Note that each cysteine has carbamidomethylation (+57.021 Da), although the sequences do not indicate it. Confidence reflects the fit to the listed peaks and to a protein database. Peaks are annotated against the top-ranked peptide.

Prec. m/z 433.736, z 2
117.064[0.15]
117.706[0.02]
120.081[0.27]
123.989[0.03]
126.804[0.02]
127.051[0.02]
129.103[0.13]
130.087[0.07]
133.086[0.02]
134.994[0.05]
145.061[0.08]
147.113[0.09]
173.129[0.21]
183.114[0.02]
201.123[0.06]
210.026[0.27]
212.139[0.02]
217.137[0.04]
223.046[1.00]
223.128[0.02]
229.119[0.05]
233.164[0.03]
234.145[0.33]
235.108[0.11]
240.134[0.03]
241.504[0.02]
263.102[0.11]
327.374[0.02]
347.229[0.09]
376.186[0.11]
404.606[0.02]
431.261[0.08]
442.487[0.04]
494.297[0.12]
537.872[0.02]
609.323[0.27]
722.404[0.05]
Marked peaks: y1 147.113 | y2 234.145 | y3 347.229 | y4 494.297 | y5 609.323 | y6 722.404 | b2 145.061 | y1-H2O 129.103 | y1-NH3 130.087 | b2-H2O 127.051 | b3-H2O 240.134 | a2 117.064 | LDF internal 376.186 | F immonium 120.081
Ranked matches: {"GSLDFLSK": "firm, 99%"}
Modifications: none; Intensity explained: 44%; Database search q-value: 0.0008; Measured neutral mass: 865.457 Da; Residues the ladder does not order: G1-S2

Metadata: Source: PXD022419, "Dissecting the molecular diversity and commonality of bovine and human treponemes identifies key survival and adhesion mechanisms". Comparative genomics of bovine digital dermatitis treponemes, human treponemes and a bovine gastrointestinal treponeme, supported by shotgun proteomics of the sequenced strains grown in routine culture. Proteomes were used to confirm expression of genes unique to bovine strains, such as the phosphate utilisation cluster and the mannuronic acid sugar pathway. Recorded for this sample: material: cell pellet. Digestion of the proteins employed trypsin. MS used: Q Exactive.